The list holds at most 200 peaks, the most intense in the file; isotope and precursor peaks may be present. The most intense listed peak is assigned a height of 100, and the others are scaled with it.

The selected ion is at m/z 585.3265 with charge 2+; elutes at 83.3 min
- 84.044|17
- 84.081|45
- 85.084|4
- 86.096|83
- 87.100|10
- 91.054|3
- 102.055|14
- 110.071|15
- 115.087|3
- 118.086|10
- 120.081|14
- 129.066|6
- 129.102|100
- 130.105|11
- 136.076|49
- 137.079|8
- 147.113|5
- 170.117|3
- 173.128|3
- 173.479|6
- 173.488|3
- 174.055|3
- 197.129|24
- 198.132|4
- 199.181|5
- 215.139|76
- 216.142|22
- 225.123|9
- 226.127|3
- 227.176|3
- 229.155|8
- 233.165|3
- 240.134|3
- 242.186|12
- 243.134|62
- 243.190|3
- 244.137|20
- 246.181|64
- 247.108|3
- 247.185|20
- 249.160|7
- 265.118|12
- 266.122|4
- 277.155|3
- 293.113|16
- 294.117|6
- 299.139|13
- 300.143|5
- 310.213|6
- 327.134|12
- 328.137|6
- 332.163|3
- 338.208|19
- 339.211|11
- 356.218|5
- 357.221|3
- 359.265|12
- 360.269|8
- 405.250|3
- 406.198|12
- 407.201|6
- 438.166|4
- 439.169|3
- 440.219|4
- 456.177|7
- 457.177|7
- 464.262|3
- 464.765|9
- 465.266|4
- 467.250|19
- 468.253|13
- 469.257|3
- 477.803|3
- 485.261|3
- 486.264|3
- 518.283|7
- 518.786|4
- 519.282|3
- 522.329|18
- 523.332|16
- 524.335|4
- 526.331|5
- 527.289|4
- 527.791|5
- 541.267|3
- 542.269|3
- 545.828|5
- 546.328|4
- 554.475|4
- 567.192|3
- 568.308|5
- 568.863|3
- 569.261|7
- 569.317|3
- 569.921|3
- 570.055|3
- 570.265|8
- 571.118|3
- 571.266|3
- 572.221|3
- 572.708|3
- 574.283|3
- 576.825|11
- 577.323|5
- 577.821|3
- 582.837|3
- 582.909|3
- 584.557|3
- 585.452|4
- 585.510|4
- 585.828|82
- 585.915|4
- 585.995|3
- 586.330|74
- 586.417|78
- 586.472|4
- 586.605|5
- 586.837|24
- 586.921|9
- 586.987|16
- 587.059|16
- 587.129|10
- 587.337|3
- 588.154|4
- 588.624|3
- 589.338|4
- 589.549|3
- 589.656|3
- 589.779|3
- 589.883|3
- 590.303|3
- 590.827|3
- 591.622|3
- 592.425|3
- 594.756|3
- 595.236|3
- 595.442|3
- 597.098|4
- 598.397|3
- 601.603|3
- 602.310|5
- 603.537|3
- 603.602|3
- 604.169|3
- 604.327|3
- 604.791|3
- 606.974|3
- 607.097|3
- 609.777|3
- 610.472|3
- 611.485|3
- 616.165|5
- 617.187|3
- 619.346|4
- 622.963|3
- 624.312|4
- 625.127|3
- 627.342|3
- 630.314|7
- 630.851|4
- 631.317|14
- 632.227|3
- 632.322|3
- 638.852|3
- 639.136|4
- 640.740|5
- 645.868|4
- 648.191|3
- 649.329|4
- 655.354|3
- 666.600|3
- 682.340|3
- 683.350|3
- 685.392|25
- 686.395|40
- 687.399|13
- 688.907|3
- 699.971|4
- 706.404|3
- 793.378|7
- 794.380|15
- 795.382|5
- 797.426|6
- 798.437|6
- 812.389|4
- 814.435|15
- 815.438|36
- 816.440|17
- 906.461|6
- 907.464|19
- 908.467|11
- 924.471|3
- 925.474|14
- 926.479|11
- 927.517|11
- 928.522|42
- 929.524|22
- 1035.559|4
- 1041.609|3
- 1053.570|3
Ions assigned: imm. L/I = 86.10, a_2 = 215.14, y_2 = 246.18, b_2 = 243.13, imm. Y = 136.08, imm. K-NH3 = 84.08, y_5 = 685.39, a_2 13C = 216.14, y_2 13C = 247.19, b_2 13C = 244.14, b_4-H2O = 467.25, b_3-H2O = 338.21, y_4 = 522.33, imm. E-H2O = 84.04, internal EY = 293.11, y_6 = 814.44, a_1 = 102.06, internal YY-CO = 299.14, internal EY-CO = 265.12, y_3 = 359.27, internal IK = 242.19, internal YY = 327.13, internal LEY = 406.20, y_7 = 927.52, imm. L/I 13C = 87.10, y_1 = 118.09, b_2-H2O = 225.12, imm. Y 13C = 137.08, y_2-NH3 = 229.16, internal EYY = 456.18, b_6-H2O = 793.38, b_5-H2O = 630.31, internal LEYY = 569.26, internal YI-CO = 249.16, internal LEY 13C = 407.20, internal EY 13C = 294.12, b_7-H2O = 906.46, b_3 = 356.22, internal YY-CO 13C = 300.14, internal LL-CO = 199.18, internal YYI = 440.22, internal EY-CO 13C = 266.12, imm. K-NH3 13C = 85.08, internal EYY-H2O = 438.17, b_4 = 485.26, internal LL = 227.18, b_2-H2O 13C = 226.13, b_3 13C = 357.22, b_7 = 924.47, internal IK 13C = 243.19, y_7++ = 464.26, internal YI = 277.16, internal LLEY = 519.28, internal YIK = 405.25
Likeliest peptide: ELLEYYIKV
Confidence: firm
Calculated mass: 1168.6380 Da
Error: +0.4 ppm
Intensity explained: 40%
Cleavages seen: 7 of 8
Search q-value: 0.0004
Order taken from the database: E1-L2

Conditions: Taxonomy: Homo sapiens. The experiment did not involve protease digestion of the sample. Fragmentation by HCD; spectra measured on Orbitrap Fusion.